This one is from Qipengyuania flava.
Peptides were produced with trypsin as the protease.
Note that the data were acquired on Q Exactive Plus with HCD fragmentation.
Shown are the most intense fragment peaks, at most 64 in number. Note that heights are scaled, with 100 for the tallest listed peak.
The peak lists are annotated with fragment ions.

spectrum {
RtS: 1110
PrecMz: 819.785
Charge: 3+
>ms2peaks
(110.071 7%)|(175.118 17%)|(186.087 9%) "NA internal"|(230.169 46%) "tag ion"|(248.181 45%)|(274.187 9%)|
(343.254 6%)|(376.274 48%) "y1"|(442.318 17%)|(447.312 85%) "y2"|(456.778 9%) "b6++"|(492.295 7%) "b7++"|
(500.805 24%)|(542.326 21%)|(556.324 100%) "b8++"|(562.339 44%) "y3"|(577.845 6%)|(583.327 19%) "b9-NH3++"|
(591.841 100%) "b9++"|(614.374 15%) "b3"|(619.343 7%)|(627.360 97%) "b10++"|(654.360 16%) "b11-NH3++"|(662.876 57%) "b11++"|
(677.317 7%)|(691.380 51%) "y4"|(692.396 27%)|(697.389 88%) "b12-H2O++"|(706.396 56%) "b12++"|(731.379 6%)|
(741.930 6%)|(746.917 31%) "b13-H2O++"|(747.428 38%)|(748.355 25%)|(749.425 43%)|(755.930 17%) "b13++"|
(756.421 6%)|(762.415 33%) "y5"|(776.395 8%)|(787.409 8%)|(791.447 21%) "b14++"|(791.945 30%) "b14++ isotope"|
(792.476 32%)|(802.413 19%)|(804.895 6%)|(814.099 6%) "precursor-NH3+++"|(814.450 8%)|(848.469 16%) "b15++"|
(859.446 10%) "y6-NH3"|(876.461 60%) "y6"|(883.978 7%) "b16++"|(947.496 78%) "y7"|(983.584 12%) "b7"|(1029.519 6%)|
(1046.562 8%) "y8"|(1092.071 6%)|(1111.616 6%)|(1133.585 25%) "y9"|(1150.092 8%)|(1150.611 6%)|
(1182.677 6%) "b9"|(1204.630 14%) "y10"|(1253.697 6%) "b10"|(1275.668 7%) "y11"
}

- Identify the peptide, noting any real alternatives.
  {"(tmt)-RVEAINAQAAASVANAEDAK(tmt)": "99%"}

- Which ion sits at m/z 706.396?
  The peak at m/z 706.396 comes from b12++, that is, the first 12 residues (RVEAINAQAAAS), charge 2+.

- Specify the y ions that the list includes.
  y1, y2, y3, y4, y5, y6, y7, y8, y9, y10 and y11.